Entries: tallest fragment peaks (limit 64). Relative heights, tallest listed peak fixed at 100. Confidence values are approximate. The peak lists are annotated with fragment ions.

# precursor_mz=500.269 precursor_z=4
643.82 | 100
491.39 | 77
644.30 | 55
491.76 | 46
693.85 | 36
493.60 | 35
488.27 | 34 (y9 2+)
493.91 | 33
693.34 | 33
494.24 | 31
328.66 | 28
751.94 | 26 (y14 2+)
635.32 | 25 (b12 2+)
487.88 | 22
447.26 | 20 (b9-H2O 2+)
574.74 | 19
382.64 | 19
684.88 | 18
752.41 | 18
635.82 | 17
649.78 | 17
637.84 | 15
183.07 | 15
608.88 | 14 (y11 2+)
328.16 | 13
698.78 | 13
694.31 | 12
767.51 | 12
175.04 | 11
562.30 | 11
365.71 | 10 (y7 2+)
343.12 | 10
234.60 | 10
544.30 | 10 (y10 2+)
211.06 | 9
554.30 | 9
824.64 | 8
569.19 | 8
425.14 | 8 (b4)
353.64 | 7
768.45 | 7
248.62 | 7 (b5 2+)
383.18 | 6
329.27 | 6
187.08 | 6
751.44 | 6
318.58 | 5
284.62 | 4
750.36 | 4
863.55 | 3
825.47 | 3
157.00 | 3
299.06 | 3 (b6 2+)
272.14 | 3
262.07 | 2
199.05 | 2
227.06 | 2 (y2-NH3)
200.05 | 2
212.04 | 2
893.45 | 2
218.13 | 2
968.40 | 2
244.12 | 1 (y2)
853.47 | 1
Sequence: GRNPATGQEIMIAASRTPK
Assignment confidence: confident
Mods: none; Chemical formula: C83H144N28O27S; Theoretical neutral mass: 1997.0476 Da; Intensity explained: 16%; Backbone bonds with an ion: 8 of 18; Protein: DNA-binding protein HU (BAE27_06535, A0A1E7YVE8); Taxon: Acidithiobacillus caldus; Neutral mass: 1997.047 Da; Order taken from the database: G1-P4, G7-Q8, M11-I12, A13-T17, P18-K19

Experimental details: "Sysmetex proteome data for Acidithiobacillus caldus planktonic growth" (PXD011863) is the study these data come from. The analysed material came from Acidithiobacillus caldus. The sample: material: planktonic cells. The peptides result from digestion with trypsin. Measurements were performed with LTQ Orbitrap Elite as the instrument. Low-resolution MS/MS; allow 0.5 m/z on fragment masses.